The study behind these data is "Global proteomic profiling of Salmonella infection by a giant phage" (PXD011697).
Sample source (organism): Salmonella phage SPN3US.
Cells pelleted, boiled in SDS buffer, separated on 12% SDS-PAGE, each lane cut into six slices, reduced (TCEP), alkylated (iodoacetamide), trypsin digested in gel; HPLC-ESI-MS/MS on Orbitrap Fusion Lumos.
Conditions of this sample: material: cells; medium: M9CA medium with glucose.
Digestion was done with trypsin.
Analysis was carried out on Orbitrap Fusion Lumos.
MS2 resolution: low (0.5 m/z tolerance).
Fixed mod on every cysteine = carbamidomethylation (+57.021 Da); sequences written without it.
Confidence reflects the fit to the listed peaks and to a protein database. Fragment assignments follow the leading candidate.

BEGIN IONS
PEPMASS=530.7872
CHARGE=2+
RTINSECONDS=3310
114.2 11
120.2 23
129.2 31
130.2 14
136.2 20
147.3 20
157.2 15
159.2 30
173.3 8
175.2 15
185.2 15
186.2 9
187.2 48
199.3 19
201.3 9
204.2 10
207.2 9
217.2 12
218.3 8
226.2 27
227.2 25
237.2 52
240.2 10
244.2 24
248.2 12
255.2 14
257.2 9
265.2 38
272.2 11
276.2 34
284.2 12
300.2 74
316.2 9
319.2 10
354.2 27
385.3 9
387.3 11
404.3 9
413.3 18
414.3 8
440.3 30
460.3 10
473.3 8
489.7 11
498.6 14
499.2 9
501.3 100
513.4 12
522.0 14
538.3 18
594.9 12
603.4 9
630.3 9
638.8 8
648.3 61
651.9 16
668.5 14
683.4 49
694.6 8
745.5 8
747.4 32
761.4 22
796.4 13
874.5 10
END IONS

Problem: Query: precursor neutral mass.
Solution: The m/z less the proton mass (1.00728), all multiplied by 2, is 1059.560 Da.

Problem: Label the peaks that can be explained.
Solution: [(276.2, "y(2)"), (404.3, "y(3)"), (501.3, "y(4)"), (648.3, "y(5)"), (761.4, "y(6)"), (874.5, "y(7)"), (473.3, "y(8)++"), (187.2, "b(2)"), (300.2, "b(3)"), (413.3, "b(4)"), (387.3, "y(3)-NH3"), (159.2, "a(2)"), (272.2, "a(3)"), (522.0, "prec-H2O++"), (120.2, "imm(F)")]

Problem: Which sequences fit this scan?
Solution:
#1 DALLFPQKE: 99%

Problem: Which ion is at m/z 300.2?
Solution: m/z 300.2 is assigned as b(3), that is, the first 3 residues (DAL), charge 1+.

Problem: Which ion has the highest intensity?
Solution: The peak at m/z 501.3 is y(4): the last 4 residues (PQKE), charge 1+.

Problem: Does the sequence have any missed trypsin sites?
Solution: 1 missed, following K8.